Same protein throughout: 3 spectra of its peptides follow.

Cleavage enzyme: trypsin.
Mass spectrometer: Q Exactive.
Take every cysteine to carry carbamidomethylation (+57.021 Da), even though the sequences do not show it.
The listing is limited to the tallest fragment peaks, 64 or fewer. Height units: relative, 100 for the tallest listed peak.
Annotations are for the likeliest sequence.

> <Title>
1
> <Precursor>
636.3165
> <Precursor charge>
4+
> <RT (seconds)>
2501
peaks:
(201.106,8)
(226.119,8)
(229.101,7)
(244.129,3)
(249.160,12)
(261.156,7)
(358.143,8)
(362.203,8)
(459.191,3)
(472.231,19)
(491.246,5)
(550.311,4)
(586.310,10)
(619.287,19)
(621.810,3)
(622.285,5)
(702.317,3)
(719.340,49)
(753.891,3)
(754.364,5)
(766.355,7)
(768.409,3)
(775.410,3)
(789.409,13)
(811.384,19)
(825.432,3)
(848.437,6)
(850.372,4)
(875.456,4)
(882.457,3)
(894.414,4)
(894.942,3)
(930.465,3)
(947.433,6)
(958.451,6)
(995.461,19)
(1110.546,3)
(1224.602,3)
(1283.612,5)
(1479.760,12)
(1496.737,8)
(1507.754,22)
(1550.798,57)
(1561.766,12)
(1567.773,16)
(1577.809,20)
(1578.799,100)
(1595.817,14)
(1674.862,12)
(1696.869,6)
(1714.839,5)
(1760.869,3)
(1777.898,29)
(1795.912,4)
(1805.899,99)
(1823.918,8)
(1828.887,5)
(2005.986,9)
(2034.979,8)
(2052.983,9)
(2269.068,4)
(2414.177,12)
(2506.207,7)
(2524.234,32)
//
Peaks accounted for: 261.156 [y2 +NK]; 362.203 [y3 +T]; 491.246 [y4 +E]; 622.285 [y5 +M]; 719.340 [y6 +P]; 850.372 [y7 +M]; 947.433 [y8 +P]; 1283.612 [y12]; 1496.737 [y14 +GR]; 1567.773 [y15 +A]; 1714.839 [y16 +F]; 1828.887 [y18 +GG]; 2414.177 [y23]; 586.310 [b5]; 1595.817 [b16]; 1823.918 [b18 +PM]; 244.129 [y2-NH3]; 702.317 [y6-NH3]; 472.231 [b4-NH3]; 754.364 [b7-NH3]; 811.384 [b8-NH3]; 958.451 [b9-NH3]; 621.810 [b12-NH3^2+]; 1507.754 [b15-NH3]; 753.891 [b15-H2O^2+]; 1577.809 [b16-H2O]; 1578.799 [b16-NH3]; 789.409 [b16-H2O^2+]; 1674.862 [b17-H2O]; 1805.899 [b18-H2O]; 2034.979 [b20-NH3]; 1795.912 [a18]; 201.106 [PM-CO internal]; 226.119 [PQ internal]; 229.101 [PM internal]; 358.143 [PME internal]; 459.191 [PMET internal]
Match: QGFRPQGGFAGRPPAAPMPMETNK (0.99)
Another precursor seems to contribute: YITGAFPSACGK (2+), giving 619.287 [y6]; 766.355 [y7]; 894.414 [y9]; 995.461 [y10]

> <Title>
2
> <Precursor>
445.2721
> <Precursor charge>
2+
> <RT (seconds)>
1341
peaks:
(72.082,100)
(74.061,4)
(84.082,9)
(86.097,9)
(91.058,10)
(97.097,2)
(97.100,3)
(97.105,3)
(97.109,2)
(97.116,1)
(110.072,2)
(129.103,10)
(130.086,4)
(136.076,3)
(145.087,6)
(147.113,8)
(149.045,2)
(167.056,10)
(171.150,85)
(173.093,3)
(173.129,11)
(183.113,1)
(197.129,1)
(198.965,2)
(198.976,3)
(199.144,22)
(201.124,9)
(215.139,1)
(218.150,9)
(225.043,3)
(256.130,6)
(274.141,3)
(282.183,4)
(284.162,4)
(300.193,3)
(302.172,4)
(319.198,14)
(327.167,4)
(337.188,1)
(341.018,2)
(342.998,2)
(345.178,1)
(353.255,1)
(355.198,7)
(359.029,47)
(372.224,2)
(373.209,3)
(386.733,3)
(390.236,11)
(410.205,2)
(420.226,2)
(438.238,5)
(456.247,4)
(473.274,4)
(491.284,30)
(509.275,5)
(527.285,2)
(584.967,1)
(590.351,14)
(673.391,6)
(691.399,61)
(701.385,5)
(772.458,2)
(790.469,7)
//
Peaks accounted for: 147.113 [y1 +K]; 218.150 [y2 +A]; 319.198 [y3 +T]; 390.236 [y4 +A]; 491.284 [y5 +T]; 590.351 [y6 +V]; 691.399 [y7 +T]; 790.469 [y8 +V]; 199.144 [b2 +VV]; 300.193 [b3 +T]; 129.103 [y1-H2O]; 130.086 [y1-NH3]; 201.124 [y2-NH3]; 302.172 [y3-NH3]; 372.224 [y4-H2O]; 373.209 [y4-NH3]; 473.274 [y5-H2O]; 673.391 [y7-H2O]; 772.458 [y8-H2O]; 386.733 [y8-H2O^2+]; 282.183 [b3-H2O]; 171.150 [a2]; 173.093 [TA internal]; 256.130 [TAT-H2O internal]; 274.141 [TAT internal]; 345.178 [TATA internal]; 72.082 [immonium V]; 74.061 [immonium T]; 84.082 [immonium K-NH3]
Match: VVTVTATAK (0.99)

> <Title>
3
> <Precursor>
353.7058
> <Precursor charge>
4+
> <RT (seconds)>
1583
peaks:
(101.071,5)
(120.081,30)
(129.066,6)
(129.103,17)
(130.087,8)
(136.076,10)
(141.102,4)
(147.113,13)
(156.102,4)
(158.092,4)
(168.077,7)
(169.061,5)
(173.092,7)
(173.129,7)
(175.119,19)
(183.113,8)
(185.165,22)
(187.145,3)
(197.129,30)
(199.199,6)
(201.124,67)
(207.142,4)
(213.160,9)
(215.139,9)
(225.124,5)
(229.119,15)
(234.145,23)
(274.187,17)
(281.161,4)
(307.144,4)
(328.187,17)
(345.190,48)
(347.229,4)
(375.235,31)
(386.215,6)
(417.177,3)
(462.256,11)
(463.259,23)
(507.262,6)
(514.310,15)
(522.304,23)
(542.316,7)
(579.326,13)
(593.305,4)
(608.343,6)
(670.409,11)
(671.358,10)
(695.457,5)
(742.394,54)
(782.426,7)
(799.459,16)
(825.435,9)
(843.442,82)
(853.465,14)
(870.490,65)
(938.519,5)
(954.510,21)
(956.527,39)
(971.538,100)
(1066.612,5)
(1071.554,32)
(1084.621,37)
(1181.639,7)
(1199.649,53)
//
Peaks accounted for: 147.113 [y1 +K]; 514.310 [y4 +PNR]; 670.409 [y5 +R]; 799.459 [y6 +E]; 870.490 [y7 +A]; 971.538 [y8 +T]; 1084.621 [y9 +I]; 1199.649 [y10 +D]; 213.160 [b2 +VL]; 328.187 [b3 +D]; 542.316 [b5 +IT]; 742.394 [b7 +AE]; 129.103 [y1-H2O]; 130.087 [y1-NH3]; 782.426 [y6-NH3]; 853.465 [y7-NH3]; 954.510 [y8-NH3]; 1066.612 [y9-H2O]; 1181.639 [y10-H2O]; 185.165 [a2]; 173.092 [TA internal]; 187.145 [IT-CO internal]; 197.129 [IT-H2O internal]; 201.124 [LD-CO internal]; 215.139 [IT internal]; 229.119 [LD internal]
Match: VLDITAERPNRK (0.99)

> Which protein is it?
Translation initiation factor IF-2 (infB, A0AAE6IRQ9, Treponema phagedenis).

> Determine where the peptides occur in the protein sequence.
VVTVTATAK (58-66), VLDITAERPNRK (148-159), QGFRPQGGFAGRPPAAPMPMETNK (232-255).

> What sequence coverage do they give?
The sequence coverage is 45 of 896 residues, equal to 5%.